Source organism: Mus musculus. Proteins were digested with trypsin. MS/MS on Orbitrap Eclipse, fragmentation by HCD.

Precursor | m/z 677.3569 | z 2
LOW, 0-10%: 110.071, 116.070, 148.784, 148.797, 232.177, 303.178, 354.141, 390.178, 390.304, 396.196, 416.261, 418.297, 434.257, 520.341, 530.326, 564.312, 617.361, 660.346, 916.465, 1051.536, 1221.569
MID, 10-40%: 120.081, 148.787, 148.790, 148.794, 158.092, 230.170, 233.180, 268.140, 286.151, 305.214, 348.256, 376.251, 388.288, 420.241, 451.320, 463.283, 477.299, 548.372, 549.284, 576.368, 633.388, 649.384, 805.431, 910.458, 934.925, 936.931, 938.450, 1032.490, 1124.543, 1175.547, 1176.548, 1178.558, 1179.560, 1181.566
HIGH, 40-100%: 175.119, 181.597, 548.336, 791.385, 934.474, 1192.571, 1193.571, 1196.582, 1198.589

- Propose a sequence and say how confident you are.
  [TMTpro]-DEQNFLQR
Posterior probability: 0.99

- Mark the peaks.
  immonium F at 120.081, y1-NH3+ at 158.092, y1+ at 175.119, y2-NH3+ at 286.151, y2+ at 303.178, tag ion at 305.214, internal QNF at 390.178, y3+ at 416.261, b1+ at 420.241, b2+ at 549.284, y5-NH3+ at 660.346, b4+ at 791.385, y6+ at 805.431, a5+ at 910.458, y7-H2O+ at 916.465, y7+ at 934.474, b5+ at 938.450, b6+ at 1051.536